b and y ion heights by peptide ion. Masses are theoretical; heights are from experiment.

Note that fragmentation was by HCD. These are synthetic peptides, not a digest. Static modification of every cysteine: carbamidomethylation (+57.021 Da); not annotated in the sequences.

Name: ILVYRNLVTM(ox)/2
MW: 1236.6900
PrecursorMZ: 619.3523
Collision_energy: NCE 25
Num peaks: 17
166.05 36 y1+
227.18 46 b2+
267.10 100 y2+
326.24 6 b3+
366.17 13 y3+
436.77 6 b7++
506.27 10 y8++
562.81 4 y9++
645.41 4 b5+
749.40 9 y6+
759.45 4 b6+
872.54 19 b7+
912.46 28 y7+
971.60 93 b8+
1011.53 56 y8+
1072.65 27 b9+
1124.61 8 y9+

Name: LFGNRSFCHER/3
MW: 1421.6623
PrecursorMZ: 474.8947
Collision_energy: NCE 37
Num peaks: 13
175.12 38 y1+
261.16 2 b2+
301.13 1 y4++
304.16 8 y2+
418.18 1 y6++
441.22 12 y3+
496.23 3 y7++
553.25 5 y8++
581.76 96 y9++
601.25 12 y4+
655.30 100 y10++
748.32 10 y5+
835.35 22 y6+

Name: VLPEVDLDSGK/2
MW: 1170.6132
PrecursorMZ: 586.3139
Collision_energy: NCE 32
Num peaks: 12
147.11 2 y1+
204.13 2 y2+
213.16 9 b2+
291.17 11 y3+
406.19 4 y4+
480.24 100 y9++
519.28 7 y5+
536.78 3 y10++
634.30 11 y6+
733.37 28 y7+
862.42 17 y8+
959.47 40 y9+

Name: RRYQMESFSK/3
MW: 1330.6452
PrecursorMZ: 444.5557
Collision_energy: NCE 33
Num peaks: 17
147.11 44 y1+
157.11 3 b2++
234.14 31 y2+
302.67 5 b4++
313.21 3 b2+
368.19 9 b5++
381.21 3 y3+
432.71 76 b6++
468.25 7 y4+
476.23 100 b7++
549.76 41 b8++
593.28 28 b9++
597.29 4 y5+
728.33 3 y6+
864.41 4 b6+
951.45 4 b7+
1098.51 3 b8+

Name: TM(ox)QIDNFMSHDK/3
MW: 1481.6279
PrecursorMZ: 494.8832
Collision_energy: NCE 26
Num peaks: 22
147.11 23 y1+
243.62 4 y4++
249.09 25 b2+
262.14 18 y2+
309.14 12 y5++
377.15 22 b3+
382.67 15 y6++
399.20 13 y3+
439.69 11 y7++
486.23 90 y4+
490.23 21 b4+
497.21 12 y8++
553.75 15 y9++
605.26 17 b5+
617.27 100 y5+
617.78 37 y10++
691.30 21 y11++
719.30 28 b6+
764.34 19 y6+
866.37 15 b7+
878.38 11 y7+
993.41 11 y8+

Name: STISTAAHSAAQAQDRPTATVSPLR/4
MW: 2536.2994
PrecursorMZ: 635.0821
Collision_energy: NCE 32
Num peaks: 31
175.12 6 y1+
189.09 29 b2+
193.13 1 y3++
302.17 3 b3+
385.26 5 y3+
472.29 7 y4+
549.32 10 y10++
571.36 2 y5+
606.84 3 y11++
636.00 31 y18+++
659.68 6 y19+++
670.87 9 y12++
672.40 1 y6+
683.36 13 y20+++
706.39 17 y13++
717.04 29 y21+++
720.84 1 b15++
746.05 100 y22+++
769.38 2 b8+
770.42 12 y14++
783.75 57 y23+++
805.93 17 y15++
817.43 3 y24+++
841.45 24 y16++
884.97 56 y17++
941.54 5 y9+
953.50 26 y18++
989.02 7 y19++
998.49 2 b11+
1024.54 5 y20++
1075.06 1 y21++

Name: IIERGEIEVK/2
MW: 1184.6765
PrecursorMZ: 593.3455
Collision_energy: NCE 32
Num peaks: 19
147.11 47 y1+
227.18 5 b2+
246.18 52 y2+
349.70 2 b6++
406.24 2 b7++
415.74 3 y7++
470.76 6 b8++
480.26 1 y8++
488.31 5 y4+
512.32 3 b4+
536.80 4 y9++
674.37 2 y6+
698.38 20 b6+
811.47 17 b7+
830.47 1 y7+
940.51 100 b8+
959.52 5 y8+
1039.58 24 b9+
1072.60 2 y9+

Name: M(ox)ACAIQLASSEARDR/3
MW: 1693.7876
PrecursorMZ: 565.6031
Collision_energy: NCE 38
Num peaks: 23
175.12 67 y1+
219.08 29 b2+
259.15 13 y4++
290.15 8 y2+
367.18 2 y6++
379.11 25 b3+
410.70 10 y7++
446.22 36 y8++
450.15 5 b4+
502.76 46 y9++
517.28 8 y4+
566.79 96 y10++
623.33 74 y11++
658.85 100 y12++
733.36 5 y6+
738.86 96 y13++
774.38 39 y14++
804.37 7 b7+
820.39 10 y7+
875.41 9 b8+
891.43 12 y8+
1004.51 7 y9+
1132.57 3 y10+